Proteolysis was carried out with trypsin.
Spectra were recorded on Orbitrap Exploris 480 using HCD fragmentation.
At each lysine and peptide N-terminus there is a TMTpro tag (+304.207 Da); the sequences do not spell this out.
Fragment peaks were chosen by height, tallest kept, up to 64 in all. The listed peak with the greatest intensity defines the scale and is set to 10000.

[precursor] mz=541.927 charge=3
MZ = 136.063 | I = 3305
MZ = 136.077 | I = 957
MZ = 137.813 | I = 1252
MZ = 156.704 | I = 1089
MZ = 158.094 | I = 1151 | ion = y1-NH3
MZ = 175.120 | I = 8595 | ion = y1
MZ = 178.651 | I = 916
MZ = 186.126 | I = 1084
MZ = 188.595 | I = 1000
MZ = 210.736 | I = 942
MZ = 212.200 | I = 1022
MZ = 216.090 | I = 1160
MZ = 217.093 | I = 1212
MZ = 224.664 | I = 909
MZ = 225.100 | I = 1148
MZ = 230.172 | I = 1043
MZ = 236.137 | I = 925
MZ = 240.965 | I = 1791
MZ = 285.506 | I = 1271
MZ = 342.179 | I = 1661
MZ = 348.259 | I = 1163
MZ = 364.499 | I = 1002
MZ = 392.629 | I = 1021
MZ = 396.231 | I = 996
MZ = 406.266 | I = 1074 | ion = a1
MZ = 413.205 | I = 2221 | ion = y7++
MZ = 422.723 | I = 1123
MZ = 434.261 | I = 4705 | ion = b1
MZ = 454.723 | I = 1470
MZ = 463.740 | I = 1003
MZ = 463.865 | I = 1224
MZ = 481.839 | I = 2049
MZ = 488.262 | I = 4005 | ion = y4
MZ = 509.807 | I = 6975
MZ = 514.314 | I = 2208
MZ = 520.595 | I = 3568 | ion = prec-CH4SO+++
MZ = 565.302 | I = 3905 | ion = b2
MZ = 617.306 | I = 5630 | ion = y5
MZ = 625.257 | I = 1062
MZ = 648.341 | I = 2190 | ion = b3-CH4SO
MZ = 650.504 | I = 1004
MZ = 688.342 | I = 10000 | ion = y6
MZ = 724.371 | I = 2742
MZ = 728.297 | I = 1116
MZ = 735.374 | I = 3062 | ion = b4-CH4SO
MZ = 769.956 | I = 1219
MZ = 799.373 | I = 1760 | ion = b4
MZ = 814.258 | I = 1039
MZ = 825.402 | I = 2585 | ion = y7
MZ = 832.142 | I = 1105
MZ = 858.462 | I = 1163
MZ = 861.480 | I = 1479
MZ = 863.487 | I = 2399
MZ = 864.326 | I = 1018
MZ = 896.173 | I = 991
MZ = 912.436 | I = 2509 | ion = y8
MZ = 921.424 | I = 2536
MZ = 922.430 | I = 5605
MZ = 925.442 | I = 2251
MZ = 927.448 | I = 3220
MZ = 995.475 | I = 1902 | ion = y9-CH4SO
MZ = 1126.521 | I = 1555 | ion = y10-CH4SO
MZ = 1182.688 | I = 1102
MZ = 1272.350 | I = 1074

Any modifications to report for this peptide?
Yes, it is modified: oxidation on M3.

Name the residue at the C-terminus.
Arginine, i.e. R.

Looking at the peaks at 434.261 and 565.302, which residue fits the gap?
Difference 131.041, in line with methionine (M) (residue mass 131.040).

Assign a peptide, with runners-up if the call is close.
EMM(ox)SHAEGQQR, probability 98%

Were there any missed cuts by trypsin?
No site was missed.